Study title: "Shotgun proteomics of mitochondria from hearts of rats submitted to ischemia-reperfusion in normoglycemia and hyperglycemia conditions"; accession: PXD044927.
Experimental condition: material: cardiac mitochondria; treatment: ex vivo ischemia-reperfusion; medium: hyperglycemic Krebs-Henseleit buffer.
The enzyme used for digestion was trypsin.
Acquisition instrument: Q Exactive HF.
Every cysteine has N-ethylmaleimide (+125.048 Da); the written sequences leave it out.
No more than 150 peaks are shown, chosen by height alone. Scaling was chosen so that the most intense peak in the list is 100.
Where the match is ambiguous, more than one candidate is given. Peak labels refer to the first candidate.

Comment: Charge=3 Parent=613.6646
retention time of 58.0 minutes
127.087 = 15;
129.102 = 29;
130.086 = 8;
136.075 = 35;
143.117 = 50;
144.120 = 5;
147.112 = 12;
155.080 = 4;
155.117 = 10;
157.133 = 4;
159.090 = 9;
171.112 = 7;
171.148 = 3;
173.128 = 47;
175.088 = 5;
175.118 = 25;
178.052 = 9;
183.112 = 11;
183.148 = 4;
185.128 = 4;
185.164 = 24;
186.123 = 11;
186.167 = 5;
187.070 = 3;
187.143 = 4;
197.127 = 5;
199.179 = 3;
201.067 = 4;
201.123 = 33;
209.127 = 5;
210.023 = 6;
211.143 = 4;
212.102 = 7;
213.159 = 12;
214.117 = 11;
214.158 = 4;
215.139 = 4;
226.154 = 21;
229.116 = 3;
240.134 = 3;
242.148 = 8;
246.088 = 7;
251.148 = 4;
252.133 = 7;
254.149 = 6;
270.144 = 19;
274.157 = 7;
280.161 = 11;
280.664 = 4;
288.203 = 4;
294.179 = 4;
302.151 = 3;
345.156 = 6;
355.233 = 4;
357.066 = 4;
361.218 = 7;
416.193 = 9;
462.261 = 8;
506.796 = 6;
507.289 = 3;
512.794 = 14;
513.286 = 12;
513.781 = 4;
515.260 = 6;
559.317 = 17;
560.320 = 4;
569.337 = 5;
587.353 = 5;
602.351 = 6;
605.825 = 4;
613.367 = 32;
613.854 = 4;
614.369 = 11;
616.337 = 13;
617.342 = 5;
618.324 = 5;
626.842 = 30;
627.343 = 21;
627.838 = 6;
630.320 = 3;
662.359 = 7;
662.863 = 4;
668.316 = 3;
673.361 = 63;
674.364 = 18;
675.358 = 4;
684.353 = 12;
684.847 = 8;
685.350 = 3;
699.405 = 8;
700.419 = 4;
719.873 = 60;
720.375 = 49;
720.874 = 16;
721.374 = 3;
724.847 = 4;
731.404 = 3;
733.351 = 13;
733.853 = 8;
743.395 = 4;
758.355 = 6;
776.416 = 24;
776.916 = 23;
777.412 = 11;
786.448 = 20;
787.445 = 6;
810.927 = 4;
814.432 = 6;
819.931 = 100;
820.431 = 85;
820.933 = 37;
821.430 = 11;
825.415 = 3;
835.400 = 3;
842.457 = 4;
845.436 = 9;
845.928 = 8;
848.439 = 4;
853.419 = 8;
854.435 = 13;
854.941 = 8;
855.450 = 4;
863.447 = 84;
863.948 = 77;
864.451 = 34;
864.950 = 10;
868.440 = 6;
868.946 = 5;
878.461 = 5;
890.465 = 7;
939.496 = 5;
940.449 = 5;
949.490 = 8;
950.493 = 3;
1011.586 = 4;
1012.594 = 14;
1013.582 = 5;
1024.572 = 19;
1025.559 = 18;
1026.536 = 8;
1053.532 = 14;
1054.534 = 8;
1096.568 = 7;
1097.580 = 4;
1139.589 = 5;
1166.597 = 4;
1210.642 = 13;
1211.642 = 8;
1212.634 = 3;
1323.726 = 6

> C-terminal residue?
Arginine [R].

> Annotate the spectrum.
y1 175.118
y3 361.218
y4 462.261
y5 559.317
y5^2 280.161
y6 616.337
y7 673.361
y8 786.448
y10 1096.568
y11^2 626.842
y12^2 684.353
y13^2 719.873
y14^2 776.416
y15^2 819.931
y16^2 863.447
b2 201.123
b7 743.395
b8 890.465
b9 1053.532
y11-NH3^2 618.324
y15-H2O^2 810.927
y16-H2O^2 854.435
b2-H2O 183.112
b3-H2O 270.144
a2 173.128
internal GP-CO 127.087
internal LG-CO 143.117
internal GP 155.080
internal IA-CO 157.133
internal LG 171.112
internal IA 185.128
internal AD 187.070
internal GGP 212.102
immonium Y 136.075
internal LG-CO+i 144.120
y5^2+i 280.664
y5+i 560.320
y6+i 617.342
y11^2+i 627.343
y7+i 674.364
y13^2+i 720.375
y13^2+2i 720.874
y13^2+3i 721.374
y14^2+i 776.916
y14^2+2i 777.412
y8+i 787.445
y15^2+i 820.431
y15^2+2i 820.933
y15^2+3i 821.430
y16-H2O^2+i 854.941
y16-H2O^2+2i 855.450
y16^2+i 863.948
y16^2+2i 864.451
y16^2+3i 864.950
b9+i 1054.534
y10+i 1097.580

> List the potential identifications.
{"LSSIADRFYLGGPTSVR": 0.99}